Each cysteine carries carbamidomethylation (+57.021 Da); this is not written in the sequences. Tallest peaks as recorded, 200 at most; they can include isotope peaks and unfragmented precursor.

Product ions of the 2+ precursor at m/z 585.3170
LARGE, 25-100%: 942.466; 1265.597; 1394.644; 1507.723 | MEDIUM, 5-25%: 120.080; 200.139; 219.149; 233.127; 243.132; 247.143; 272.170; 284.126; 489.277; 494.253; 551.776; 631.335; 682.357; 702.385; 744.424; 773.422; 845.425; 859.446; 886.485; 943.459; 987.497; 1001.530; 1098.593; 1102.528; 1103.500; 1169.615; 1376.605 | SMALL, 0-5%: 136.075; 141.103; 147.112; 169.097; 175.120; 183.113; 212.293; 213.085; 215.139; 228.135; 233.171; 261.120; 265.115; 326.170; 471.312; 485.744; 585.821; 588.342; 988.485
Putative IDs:
1) APDLANVINSR | 90%
Modified residues: none | Elemental formula: C49H84N16O17 | Matched intensity: 14% | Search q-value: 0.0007 | From protein: Mediator of RNA polymerase II transcription subunit 6 (MED6, Q8MSX2) | Protein positions: 108-118 | Precursor neutral mass: 1168.619 Da | Order taken from the database: I8-S10
What each peak is: 141.10: a2, 169.10: b2, 175.12: y1, 284.13: b3, 489.28: y4, 588.34: y5, 702.39: y6, 773.42: y7, 1001.53: y9, 1098.59: y10
Probable second peptide in the scan: VFLEYDQDLCAKPR (3+), giving 247.14: b2, 272.17: y2, 631.34: y5, 859.45: y7, 987.50: y8, 1102.53: y9, 1265.60: y10, 1507.72: y12

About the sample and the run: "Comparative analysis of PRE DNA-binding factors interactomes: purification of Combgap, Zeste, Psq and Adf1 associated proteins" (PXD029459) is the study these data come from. Species of origin: Drosophila melanogaster. The sample: strain: S2 cells; material: nuclear extract; extract: immunoprecipitation eluate. Proteins were subjected to digestion with trypsin. Instrument | Orbitrap Fusion Lumos.